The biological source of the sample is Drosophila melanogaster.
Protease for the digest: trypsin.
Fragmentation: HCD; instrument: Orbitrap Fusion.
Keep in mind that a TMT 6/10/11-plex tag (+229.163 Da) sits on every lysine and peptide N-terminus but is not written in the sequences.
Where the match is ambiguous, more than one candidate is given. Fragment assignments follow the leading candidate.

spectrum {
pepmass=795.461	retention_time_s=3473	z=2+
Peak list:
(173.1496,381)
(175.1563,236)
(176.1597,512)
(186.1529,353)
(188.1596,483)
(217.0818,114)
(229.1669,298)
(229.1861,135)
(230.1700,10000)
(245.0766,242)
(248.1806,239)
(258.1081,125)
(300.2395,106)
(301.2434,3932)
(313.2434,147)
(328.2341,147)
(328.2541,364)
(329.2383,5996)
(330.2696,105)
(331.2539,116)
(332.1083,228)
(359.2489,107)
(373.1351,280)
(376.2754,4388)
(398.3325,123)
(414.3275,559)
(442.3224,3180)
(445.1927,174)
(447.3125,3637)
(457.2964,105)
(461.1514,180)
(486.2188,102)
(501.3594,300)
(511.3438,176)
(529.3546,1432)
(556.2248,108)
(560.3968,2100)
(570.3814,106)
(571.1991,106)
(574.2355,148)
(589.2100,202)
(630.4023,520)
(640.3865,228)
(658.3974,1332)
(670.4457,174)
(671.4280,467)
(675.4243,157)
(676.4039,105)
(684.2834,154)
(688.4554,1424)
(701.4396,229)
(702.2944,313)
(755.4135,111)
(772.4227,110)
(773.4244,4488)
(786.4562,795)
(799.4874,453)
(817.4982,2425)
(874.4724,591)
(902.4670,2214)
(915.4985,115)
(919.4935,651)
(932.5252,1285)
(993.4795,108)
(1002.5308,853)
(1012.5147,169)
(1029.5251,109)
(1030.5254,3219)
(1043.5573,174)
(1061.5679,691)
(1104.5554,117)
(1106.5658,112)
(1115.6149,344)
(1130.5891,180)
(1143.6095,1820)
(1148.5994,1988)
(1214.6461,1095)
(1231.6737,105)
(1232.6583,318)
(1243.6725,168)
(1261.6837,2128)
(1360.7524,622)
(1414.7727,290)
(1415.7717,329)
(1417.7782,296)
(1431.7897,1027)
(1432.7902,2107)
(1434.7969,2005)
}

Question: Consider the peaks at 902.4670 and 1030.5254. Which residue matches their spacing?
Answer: The residue mass of glutamine (Q) is 128.0586, which matches the gap of 128.0584.

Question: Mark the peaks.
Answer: {"y1": 376.2754, "y2": 447.3125, "y3": 560.3968, "y4": 688.4554, "y5": 817.4982, "y6": 932.5252, "y7": 1061.5679, "y8": 1148.5994, "y9": 1261.6837, "b1": 329.2383, "b2": 442.3224, "b3": 529.3546, "b4": 658.3974, "b5": 773.4244, "b6": 902.4670, "b7": 1030.5254, "b8": 1143.6095, "b9": 1214.6461, "y1-NH3": 359.2489, "y4-H2O": 670.4457, "y4-NH3": 671.4280, "y5-H2O": 799.4874, "y6-NH3": 915.4985, "y7-H2O": 1043.5573, "y8-H2O": 1130.5891, "y9-H2O": 1243.6725, "b3-H2O": 511.3438, "b4-H2O": 640.3865, "b5-H2O": 755.4135, "b7-H2O": 1012.5147, "a1": 301.2434, "a2": 414.3275, "a3": 501.3594, "a4": 630.4023, "a6": 874.4724, "a7": 1002.5308, "a8": 1115.6149, "p-H2O^2": 786.4562, "int. SE": 217.0818, "int. ED": 245.0766, "int. EQ": 258.1081, "int. SED": 332.1083, "int. DEQ": 373.1351, "int. LSED": 445.1927, "int. SEDE": 461.1514, "int. DEQL": 486.2188, "cleaved tag": 230.1700}

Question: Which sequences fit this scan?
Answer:
* VLSEDEQLAK - confident, 99%

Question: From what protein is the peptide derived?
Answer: Uncharacterized protein, isoform H (CG17926, M9NFP8), residues 1857 to 1866; number of other genes with the same peptide: 4.